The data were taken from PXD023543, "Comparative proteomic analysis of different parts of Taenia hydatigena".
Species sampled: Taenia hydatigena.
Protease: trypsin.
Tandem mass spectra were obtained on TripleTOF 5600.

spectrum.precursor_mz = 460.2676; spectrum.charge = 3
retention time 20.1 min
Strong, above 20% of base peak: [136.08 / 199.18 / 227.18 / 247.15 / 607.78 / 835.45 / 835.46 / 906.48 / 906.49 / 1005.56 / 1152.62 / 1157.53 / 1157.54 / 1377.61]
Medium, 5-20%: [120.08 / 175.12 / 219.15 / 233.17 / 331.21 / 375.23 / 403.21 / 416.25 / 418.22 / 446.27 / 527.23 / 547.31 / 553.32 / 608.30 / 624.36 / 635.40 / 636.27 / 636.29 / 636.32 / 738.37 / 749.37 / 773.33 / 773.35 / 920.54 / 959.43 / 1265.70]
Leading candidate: LLFVAPNAHQLR (confidence 50%); else ILFVAPNAHQLR (confidence 50%)
Precursor neutral mass: 1377.781 Da
Peak annotations, taking the likeliest candidate:
175.12 y1
553.32 y4
624.36 y5
835.46 y7
906.49 y8
1005.56 y9
1152.62 y10
1265.70 y11
227.18 b2
199.18 a2